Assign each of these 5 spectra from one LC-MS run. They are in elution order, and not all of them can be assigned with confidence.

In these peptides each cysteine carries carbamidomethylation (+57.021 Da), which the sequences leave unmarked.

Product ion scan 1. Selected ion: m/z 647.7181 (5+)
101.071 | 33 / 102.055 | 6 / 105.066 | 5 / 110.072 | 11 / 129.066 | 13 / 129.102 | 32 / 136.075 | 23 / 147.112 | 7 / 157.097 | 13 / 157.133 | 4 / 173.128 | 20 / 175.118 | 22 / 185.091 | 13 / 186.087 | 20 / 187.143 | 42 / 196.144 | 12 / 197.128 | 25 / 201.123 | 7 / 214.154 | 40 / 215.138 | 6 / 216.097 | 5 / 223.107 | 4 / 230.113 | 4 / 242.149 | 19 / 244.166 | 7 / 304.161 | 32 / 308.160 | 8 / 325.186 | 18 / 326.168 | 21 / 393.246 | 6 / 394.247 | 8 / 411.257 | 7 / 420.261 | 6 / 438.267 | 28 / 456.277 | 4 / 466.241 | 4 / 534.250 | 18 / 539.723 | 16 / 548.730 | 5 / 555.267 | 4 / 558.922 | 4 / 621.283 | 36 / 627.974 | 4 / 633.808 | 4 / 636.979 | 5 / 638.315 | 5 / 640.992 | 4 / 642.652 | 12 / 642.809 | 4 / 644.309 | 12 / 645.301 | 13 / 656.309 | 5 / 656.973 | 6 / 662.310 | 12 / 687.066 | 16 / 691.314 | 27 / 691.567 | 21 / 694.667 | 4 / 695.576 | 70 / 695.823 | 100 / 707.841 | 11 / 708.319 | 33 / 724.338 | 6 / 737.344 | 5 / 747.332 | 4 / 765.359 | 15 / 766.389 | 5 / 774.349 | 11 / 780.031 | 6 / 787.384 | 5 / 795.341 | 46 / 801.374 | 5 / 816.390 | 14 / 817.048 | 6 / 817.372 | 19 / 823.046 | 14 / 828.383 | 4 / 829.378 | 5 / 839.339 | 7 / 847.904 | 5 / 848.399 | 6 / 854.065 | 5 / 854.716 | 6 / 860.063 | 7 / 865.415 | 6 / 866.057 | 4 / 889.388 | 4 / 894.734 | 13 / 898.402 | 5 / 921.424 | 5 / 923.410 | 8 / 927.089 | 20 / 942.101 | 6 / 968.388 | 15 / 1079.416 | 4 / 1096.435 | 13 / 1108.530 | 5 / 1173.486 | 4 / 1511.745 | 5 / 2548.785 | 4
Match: QITIPSQEQEHSQKAN(+0.98)KISYQSSSTEER
Conf.: weak, 60%
Competing matches: QITIPSQEQEHSQKANKISYQSSSTEER at M+1, very weak, 20%; QITIPSQ(+0.98)EQEHSQKANKISYQSSSTEER, very weak, 5%; QITIPSQEQ(+0.98)EHSQKANKISYQSSSTEER, very weak, 5%
Protein: Semenogelin-1 (SEMG1, P04279)
Annotated peaks (first sequence): 101.071 [a(1)]; 102.055 [imm E]; 110.072 [imm H]; 136.075 [imm Y]; 175.118 [y(1)]; 214.154 [a(2)]; 242.149 [b(2)]; 304.161 [y(2)]; 325.186 [b(3)-H2O]; 326.168 [b(3)-NH3]; 438.267 [b(4)-H2O]; 456.277 [b(4)]; 534.250 [y(4)]; 621.283 [y(5)]; 644.309 [prec-NH3 5+]; 707.841 [y(12) 2+]; 708.319 [y(6)]; 737.344 [y(19) 3+]; 765.359 [y(13) 2+]; 780.031 [y(20) 3+]; 795.341 [y(7)]; 823.046 [y(21) 3+]; 894.734 [y(23) 3+]; 923.410 [y(8)]; 927.089 [y(24) 3+]; 1173.486 [y(10)]

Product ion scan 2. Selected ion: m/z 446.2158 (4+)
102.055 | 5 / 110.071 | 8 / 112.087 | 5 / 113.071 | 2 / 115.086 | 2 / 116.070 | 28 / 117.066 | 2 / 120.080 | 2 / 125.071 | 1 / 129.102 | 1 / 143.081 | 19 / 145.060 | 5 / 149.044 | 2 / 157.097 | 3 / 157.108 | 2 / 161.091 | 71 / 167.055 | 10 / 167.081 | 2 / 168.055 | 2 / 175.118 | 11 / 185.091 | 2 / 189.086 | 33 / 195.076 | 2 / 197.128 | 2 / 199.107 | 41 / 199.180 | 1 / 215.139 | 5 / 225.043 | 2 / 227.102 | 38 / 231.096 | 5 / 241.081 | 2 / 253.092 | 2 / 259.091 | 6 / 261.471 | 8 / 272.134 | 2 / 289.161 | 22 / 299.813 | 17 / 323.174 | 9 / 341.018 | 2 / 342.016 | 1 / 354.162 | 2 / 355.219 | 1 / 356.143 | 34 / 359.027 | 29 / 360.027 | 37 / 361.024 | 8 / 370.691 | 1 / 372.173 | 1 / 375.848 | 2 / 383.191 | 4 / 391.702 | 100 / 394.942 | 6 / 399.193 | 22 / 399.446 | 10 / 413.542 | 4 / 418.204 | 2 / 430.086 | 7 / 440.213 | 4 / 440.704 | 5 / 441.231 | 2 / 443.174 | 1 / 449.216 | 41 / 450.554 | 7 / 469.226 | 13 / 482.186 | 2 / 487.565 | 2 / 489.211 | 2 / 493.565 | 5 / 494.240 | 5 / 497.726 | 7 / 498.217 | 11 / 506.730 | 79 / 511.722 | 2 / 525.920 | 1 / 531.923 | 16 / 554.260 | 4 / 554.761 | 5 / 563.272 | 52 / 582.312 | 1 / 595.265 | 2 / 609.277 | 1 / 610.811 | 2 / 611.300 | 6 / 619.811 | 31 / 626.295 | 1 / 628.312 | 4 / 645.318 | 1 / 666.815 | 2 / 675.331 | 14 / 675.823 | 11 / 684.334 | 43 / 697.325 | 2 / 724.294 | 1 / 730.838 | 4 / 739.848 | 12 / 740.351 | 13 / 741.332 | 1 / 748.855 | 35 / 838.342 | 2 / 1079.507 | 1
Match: TSPEELLN(+0.98)DHARENR
Conf.: very strong, 99%
Modifications: deamidation on N8
Monoisotopic mass: 1780.8340 Da
Explained intensity: 80%
Annotated peaks: 102.055 [imm E]; 110.071 [imm H]; 112.087 [imm R-NH3]; 157.097 [internal-SP-CO]; 157.108 [y(1)-H2O]; 161.091 [a(2)]; 167.081 [internal-SP-H2O]; 175.118 [y(1)]; 185.091 [internal-SP]; 189.086 [b(2)]; 199.107 [internal-PE-CO]; 227.102 [internal-PE]; 231.096 [internal-EE-CO]; 241.081 [internal-EE-H2O]; 253.092 [internal-DH]; 259.091 [internal-EE]; 261.471 [y(6) 3+]; 272.134 [y(2)-NH3]; 289.161 [y(2)]; 299.813 [y(7) 3+]; 323.174 [y(5) 2+]; 354.162 [internal-EEL-H2O]; 356.143 [internal-PEE]; 372.173 [internal-EEL]; 375.848 [y(9) 3+]; 383.191 [y(6)-NH3 2+]; 391.702 [y(6) 2+]; 399.193 [y(13) 4+]; 399.446 [y(13) 4+ isotope]; 413.542 [y(10) 3+]; 418.204 [y(3)]; 440.213 [y(7)-H2O 2+]; 440.704 [y(7)-NH3 2+]; 443.174 [internal-SPEE]; 449.216 [y(7) 2+]; 469.226 [internal-PEEL]; 497.726 [y(8)-H2O 2+]; 498.217 [y(8)-NH3 2+]; 506.730 [y(8) 2+]; 531.923 [y(13) 3+]; 554.260 [y(9)-H2O 2+]; 554.761 [y(9)-NH3 2+]; 563.272 [y(9) 2+]; 582.312 [internal-PEELL]; 610.811 [y(10)-H2O 2+]; 611.300 [y(10)-NH3 2+]; 619.811 [y(10) 2+]; 628.312 [y(5)-NH3]; 675.331 [y(11)-H2O 2+]; 675.823 [y(11)-NH3 2+]; 684.334 [y(11) 2+]; 739.848 [y(12)-H2O 2+]; 740.351 [y(12)-H2O 2+ isotope]; 748.855 [y(12) 2+]

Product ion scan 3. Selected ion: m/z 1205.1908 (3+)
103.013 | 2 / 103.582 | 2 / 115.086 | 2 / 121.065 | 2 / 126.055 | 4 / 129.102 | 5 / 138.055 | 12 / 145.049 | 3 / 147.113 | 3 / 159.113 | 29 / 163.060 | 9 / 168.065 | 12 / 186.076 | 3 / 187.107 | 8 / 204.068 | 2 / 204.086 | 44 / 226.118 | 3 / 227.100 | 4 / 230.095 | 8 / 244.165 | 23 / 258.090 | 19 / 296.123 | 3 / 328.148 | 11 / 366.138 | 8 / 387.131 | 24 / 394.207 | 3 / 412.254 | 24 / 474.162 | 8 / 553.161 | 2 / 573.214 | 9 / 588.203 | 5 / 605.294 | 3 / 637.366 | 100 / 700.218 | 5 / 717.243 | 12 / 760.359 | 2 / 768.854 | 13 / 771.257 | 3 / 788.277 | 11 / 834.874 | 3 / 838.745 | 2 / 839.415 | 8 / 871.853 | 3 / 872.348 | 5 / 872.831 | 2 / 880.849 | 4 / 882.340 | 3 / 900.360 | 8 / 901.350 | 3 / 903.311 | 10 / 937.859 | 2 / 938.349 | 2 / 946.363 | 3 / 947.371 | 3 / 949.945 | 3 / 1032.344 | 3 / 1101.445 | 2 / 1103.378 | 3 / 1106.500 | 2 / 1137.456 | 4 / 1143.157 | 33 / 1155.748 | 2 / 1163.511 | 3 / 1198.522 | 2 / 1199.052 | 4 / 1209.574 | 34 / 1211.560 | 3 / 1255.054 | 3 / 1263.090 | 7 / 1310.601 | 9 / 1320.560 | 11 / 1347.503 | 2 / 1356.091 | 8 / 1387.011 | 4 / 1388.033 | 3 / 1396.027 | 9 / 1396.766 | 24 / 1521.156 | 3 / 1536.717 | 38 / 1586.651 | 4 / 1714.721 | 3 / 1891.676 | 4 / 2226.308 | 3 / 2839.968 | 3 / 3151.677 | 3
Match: SVPCESNEANEANEAN(+0.98)KTMPETPTGDSDPQPAPK
Conf.: moderate, 75%
Competing matches: SVPCESNEANEAN(+0.98)EANKTMPETPTGDSDPQPAPK, very weak, 10%
These differ only in where the modification sits.
Protein: Sperm protein associated with the nucleus on the X chromosome B1 (SPANXB1, Q9NS25)
Annotated peaks (first sequence): 129.102 [y(1)-H2O]; 147.113 [y(1)]; 159.113 [a(2)]; 187.107 [b(2)]; 226.118 [internal-PQ]; 227.100 [internal-PE]; 230.095 [internal-PC-CO]; 244.165 [y(2)]; 258.090 [internal-PC]; 328.148 [internal-PET]; 387.131 [internal-PCE]; 394.207 [internal-PQPA]; 412.254 [y(4)]; 474.162 [internal-PCES]; 573.214 [internal-PTGDSD]; 588.203 [internal-PCESN]; 605.294 [y(12) 2+]; 637.366 [y(6)]; 717.243 [internal-PCESNE]; 760.359 [y(15)-NH3 2+]; 768.854 [y(15) 2+]; 839.415 [y(8)]; 1106.500 [y(21) 2+]; 1143.157 [y(32) 3+]; 1163.511 [y(22) 2+]; 1199.052 [y(23) 2+]; 1209.574 [y(12)]; 1255.054 [y(24)-NH3 2+]; 1310.601 [y(13)]; 1356.091 [y(26) 2+]; 1521.156 [y(29) 2+]; 1536.717 [y(15)]

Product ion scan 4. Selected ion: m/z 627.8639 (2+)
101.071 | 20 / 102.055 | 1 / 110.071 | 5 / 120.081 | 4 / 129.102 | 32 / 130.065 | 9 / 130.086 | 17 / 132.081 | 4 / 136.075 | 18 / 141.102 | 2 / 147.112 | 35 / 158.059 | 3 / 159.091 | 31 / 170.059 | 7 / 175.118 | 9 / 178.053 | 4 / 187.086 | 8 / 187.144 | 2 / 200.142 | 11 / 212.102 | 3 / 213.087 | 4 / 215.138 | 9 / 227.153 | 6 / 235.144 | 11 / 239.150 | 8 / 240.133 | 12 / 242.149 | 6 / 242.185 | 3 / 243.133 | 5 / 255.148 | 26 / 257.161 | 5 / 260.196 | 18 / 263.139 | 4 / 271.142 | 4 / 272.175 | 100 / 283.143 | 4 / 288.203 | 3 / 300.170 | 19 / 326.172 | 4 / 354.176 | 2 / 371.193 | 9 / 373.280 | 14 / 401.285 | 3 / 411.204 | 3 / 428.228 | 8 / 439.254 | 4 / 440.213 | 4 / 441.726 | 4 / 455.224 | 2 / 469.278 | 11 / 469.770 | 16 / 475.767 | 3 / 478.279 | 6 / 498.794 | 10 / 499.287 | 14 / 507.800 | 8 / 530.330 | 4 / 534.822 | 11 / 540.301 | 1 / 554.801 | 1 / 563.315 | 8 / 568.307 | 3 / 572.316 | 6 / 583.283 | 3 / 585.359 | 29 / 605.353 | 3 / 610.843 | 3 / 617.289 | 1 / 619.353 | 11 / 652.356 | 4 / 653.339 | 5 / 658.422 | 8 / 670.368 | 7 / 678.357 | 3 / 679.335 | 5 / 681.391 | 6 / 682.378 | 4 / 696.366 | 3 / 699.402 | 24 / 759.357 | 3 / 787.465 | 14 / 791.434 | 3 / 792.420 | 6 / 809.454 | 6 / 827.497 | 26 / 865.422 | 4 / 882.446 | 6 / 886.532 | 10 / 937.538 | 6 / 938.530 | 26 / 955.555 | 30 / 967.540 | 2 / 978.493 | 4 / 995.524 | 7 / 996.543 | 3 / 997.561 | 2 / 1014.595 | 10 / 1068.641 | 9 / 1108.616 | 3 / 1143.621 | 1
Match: WIQKNPDLLK
Conf.: very strong, 99%
Modifications: none
Monoisotopic mass: 1253.7132 Da
Explained intensity: 63%
Protein: Protein Flattop (CFAP126, Q5VTH2)
Annotated peaks: 101.071 [imm Q]; 129.102 [y(1)-H2O]; 130.086 [y(1)-NH3]; 147.112 [y(1)]; 159.091 [imm W]; 212.102 [internal-NP]; 213.087 [internal-PD]; 242.149 [internal-IQ]; 242.185 [y(2)-H2O]; 257.161 [internal-QK]; 260.196 [y(2)]; 272.175 [a(2)]; 300.170 [b(2)]; 326.172 [internal-PDL]; 373.280 [y(3)]; 411.204 [b(3)-NH3]; 428.228 [b(3)]; 439.254 [internal-PDLL]; 440.213 [internal-NPDL]; 441.726 [b(7) 2+]; 455.224 [internal-KNPD]; 469.278 [y(8)-H2O 2+]; 469.770 [y(8)-NH3 2+]; 478.279 [y(8) 2+]; 534.822 [y(9) 2+]; 585.359 [y(5)]; 619.353 [prec-NH3 2+]; 652.356 [b(5)-H2O]; 653.339 [b(5)-NH3]; 670.368 [b(5)]; 681.391 [y(6)-H2O]; 682.378 [y(6)-NH3]; 699.402 [y(6)]; 827.497 [y(7)]; 865.422 [b(7)-NH3]; 882.446 [b(7)]; 937.538 [y(8)-H2O]; 938.530 [y(8)-NH3]; 955.555 [y(8)]; 967.540 [a(8)]; 995.524 [b(8)]; 1068.641 [y(9)]; 1108.616 [b(9)]

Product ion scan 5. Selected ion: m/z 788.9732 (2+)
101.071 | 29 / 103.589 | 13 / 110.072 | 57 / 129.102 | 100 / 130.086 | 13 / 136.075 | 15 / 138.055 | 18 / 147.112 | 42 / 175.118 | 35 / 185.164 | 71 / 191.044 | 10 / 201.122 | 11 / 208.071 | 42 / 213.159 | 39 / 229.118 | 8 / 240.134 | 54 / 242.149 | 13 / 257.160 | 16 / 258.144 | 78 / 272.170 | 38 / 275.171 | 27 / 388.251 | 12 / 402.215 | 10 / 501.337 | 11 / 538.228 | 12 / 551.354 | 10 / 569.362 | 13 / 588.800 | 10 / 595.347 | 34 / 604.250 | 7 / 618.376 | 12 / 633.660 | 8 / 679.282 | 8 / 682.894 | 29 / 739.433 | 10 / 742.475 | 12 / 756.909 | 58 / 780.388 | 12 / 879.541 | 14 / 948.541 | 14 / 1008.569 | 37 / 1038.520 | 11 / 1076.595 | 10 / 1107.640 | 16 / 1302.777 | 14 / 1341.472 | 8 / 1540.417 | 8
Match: VIEKVQ(+0.98)HIQLLQK
Conf.: very strong, 99%
Modifications: deamidation on Q6
Monoisotopic mass: 1575.9348 Da
Explained intensity: 67%
Protein: Fibrinogen alpha chain (FGA, P02671)
Annotated peaks: 101.071 [imm Q]; 110.072 [imm H]; 129.102 [y(1)-H2O]; 130.086 [y(1)-NH3]; 147.112 [y(1)]; 185.164 [a(2)]; 201.122 [internal-VQ(+0.98)-CO]; 213.159 [b(2)]; 229.118 [internal-VQ(+0.98)]; 242.149 [internal-IQ]; 257.160 [y(2)-H2O]; 258.144 [y(2)-NH3]; 275.171 [y(2)]; 388.251 [y(3)]; 501.337 [y(4)]; 551.354 [b(5)-H2O]; 569.362 [b(5)]; 595.347 [b(10) 2+]; 618.376 [y(10) 2+]; 682.894 [y(11) 2+]; 739.433 [y(12) 2+]; 742.475 [y(6)]; 879.541 [y(7)]; 948.541 [b(8)]; 1008.569 [y(8)]; 1076.595 [b(9)]; 1107.640 [y(9)]; 1302.777 [b(11)]

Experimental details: Organism: Homo sapiens. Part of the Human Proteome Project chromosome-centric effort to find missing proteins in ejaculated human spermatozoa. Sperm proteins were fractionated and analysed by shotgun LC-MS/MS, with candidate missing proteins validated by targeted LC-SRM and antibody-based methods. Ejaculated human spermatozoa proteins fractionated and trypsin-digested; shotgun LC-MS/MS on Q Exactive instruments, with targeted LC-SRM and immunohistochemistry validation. The sample: material: ejaculated spermatozoa. Cleavage enzyme: trypsin. For these spectra the fragmentation method was HCD.